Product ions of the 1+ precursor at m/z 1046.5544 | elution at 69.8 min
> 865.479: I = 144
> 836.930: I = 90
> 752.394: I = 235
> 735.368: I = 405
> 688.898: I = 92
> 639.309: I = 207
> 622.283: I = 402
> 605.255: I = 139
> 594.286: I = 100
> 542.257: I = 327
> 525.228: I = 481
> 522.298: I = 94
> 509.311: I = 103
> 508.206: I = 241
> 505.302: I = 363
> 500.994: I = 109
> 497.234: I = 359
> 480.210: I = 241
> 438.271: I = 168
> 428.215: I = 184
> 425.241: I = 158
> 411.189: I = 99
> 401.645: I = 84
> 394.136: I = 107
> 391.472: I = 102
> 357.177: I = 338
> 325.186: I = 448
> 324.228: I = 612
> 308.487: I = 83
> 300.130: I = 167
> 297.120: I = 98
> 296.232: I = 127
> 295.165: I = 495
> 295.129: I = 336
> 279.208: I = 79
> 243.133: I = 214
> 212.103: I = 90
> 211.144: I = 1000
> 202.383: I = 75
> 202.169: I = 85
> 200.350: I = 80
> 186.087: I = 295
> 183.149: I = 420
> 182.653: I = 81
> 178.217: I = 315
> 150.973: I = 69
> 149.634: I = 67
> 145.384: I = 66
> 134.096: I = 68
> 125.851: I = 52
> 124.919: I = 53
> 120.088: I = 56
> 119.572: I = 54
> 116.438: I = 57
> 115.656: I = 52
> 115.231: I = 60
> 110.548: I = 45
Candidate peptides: {"LENANPLIY": "very high"}
Calculated monoisotopic mass: 1045.5444 Da
Precursor error: +2.6 ppm
Explained intensity: 47%
Bonds covered: 7 of 8
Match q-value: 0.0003
Neutral mass: 1045.547 Da
Fragment ions: 243.13 -> b2, 295.17 -> y2, 300.13 -> internal NAN, 324.23 -> internal PLI, 325.19 -> internal NPL, 357.18 -> b3, 411.19 -> b4-NH3, 428.22 -> b4, 438.27 -> internal NPLI, 505.30 -> y4, 525.23 -> b5-NH3, 542.26 -> b5, 622.28 -> b6-NH3, 639.31 -> b6, 735.37 -> b7-NH3, 752.39 -> b7, 865.48 -> b8

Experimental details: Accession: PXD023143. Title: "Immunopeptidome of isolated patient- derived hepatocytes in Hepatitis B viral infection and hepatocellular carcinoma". The analysed material came from Homo sapiens. The sample: extract: HLA-I bound peptides (immunoprecipitation). The peptides were analyzed without enzymatic digestion. Note that the data were acquired on Orbitrap Fusion Lumos with HCD fragmentation.